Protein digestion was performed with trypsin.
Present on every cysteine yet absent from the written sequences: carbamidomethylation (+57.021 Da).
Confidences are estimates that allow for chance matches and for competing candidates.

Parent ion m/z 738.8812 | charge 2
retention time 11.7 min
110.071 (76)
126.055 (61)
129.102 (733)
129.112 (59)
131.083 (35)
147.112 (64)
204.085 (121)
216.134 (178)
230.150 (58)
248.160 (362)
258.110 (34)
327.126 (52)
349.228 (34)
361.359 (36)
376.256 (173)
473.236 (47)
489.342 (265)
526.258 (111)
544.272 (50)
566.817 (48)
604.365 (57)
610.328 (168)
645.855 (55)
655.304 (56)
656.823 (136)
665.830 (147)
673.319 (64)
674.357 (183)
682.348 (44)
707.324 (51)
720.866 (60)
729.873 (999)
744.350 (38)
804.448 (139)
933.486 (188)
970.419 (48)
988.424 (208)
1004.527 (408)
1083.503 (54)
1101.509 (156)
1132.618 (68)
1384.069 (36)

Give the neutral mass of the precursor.
1475.748 Da; that is (m/z − 1.00728) times 2.

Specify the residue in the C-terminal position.
K, that is, lysine.

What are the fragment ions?
  147.112 y1+ +K
  248.160 y2+ +T
  376.256 y3+ +K
  489.342 y4+ +I
  604.365 y5+ +D
  804.448 y7+ +AE
  933.486 y8+ +E
  1004.527 y9+ +A
  1132.618 y10+ +K
  566.817 y10++
  610.328 y11++ +S
  645.855 y12++ +A
  674.357 y13++ +G
  258.110 b3+ +EGA
  473.236 b5+ +SK
  544.272 b6+ +A
  673.319 b7+ +E
  744.350 b8+ +A
  988.424 b10+ +ED
  1101.509 b11+ +I
  665.830 b13++ +KT
  129.102 y1-H2O+
  230.150 y2-H2O+
  327.126 b4-H2O+
  526.258 b6-H2O+
  655.304 b7-H2O+
  970.419 b10-H2O+
  1083.503 b11-H2O+
  656.823 b13-H2O++
  729.873 p-H2O++
  216.134 int SK

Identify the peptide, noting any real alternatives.
EGASKAEAEDIKTK
Estimated probability: 99%

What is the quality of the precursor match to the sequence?
+0.7 ppm, based on a calculated m/z of 738.8807.

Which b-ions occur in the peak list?
b3, b5, b6, b7, b8, b10, b11 and b13.

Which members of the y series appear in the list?
y1, y2, y3, y4, y5, y7, y8, y9, y10, y11, y12 and y13.

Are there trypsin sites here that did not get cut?
The peptide has 2, after K5 and K12.